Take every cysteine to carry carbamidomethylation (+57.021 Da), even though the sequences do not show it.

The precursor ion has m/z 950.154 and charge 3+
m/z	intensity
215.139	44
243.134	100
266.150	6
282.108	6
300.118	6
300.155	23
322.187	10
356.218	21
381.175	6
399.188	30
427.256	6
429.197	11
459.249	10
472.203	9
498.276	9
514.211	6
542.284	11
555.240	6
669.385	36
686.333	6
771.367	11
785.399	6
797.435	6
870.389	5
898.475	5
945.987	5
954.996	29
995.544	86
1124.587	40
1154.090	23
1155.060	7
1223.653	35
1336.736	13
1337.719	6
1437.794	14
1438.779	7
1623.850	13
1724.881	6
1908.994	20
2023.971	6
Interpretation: LEIADPSVDPSTGETIVEPTQPIHFR, almost certain
Modifications: none
Monoisotopic mass: 2847.4291 Da
Intensity explained: 88%
Bond coverage: 15 of 25
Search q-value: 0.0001
Protein match: Mesocentin (dig-1, Q09165)
Protein positions: 887-912
Organism: Caenorhabditis elegans
What each peak is: 215.139 -> a(2), 243.134 -> b(2), 282.108 -> internal DPS-H2O, 300.118 -> internal DPS, 300.155 -> internal IAD, 322.187 -> y(2), 356.218 -> b(3), 399.188 -> internal DPSV, 427.256 -> b(4), 429.197 -> internal EIAD, 459.249 -> y(3), 472.203 -> internal PSTGE, 498.276 -> y(8)++, 542.284 -> b(5), 669.385 -> y(5), 797.435 -> y(6), 945.987 -> y(17)-H2O++, 954.996 -> y(17)++, 995.544 -> y(8), 1124.587 -> y(9), 1154.090 -> y(21)++, 1223.653 -> y(10), 1336.736 -> y(11), 1437.794 -> y(12), 1623.850 -> y(14), 1724.881 -> b(17), 1908.994 -> y(17)

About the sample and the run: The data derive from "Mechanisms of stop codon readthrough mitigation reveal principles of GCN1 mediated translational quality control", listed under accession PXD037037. Species listed for the study: Caenorhabditis elegans and Homo sapiens. Proteins were subjected to digestion with trypsin. Acquisition: HCD on Q Exactive HF.